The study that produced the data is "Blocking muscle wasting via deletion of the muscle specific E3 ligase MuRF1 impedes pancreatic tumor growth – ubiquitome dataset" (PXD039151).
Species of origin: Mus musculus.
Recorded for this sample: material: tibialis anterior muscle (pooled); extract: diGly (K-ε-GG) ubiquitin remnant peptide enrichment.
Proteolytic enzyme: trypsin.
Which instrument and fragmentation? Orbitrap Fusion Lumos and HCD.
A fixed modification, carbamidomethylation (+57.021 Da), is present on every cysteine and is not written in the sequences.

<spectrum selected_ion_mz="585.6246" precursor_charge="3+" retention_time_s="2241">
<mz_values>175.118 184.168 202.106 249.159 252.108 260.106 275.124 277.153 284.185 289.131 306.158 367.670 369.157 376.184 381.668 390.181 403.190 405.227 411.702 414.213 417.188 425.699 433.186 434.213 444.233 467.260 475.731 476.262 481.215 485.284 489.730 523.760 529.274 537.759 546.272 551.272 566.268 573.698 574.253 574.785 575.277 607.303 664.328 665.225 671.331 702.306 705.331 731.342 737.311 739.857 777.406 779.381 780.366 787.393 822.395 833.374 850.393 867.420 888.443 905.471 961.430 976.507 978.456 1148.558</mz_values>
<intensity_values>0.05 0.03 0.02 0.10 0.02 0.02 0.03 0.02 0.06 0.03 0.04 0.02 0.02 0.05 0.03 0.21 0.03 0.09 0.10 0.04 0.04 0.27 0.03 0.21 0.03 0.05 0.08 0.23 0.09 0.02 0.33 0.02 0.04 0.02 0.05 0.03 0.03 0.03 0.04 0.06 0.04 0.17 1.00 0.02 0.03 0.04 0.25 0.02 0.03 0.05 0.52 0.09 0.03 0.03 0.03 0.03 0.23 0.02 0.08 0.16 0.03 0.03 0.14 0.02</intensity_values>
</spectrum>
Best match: LYHHNNAQLGMAVMR
Confidence: 99%
Precursor error: +0.9 ppm; Intensity explained: 75%; Bonds covered: 12 of 14; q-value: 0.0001; Protein match: Histone-lysine N-methyltransferase Smyd1 (Smyd1, P97443); Protein's organism: Mus musculus; Observed mass: 1753.852 Da; Residues the ladder does not order: L1-Y2
Marked peaks:
y6 664.328
y7 777.406
b8 2+ 489.730
b7 2+ 425.699
b7 850.393
y4 476.262
b6 2+ 390.181
y5 607.303
y8 905.471
b8 978.456
a2 249.159
b8-NH3 2+ 481.215
y3 405.227
y8-NH3 888.443
b10 2+ 574.785
y13 2+ 739.857
y1 175.118
b9 2+ 546.272
b7-NH3 2+ 417.188
b3 414.213
y2 306.158
y9 976.507
y2-NH3 289.131
b8-NH3 961.430
a7 822.395
b4 551.272
y12 2+ 671.331
b10-NH3 2+ 566.268
int. HH 275.124
b6-NH3 2+ 381.668
b7-NH3 833.374
b9-NH3 2+ 537.759
b2 277.153
b10 1148.558
int. GMA 260.106
y13-NH3 2+ 731.342
int. HN 252.108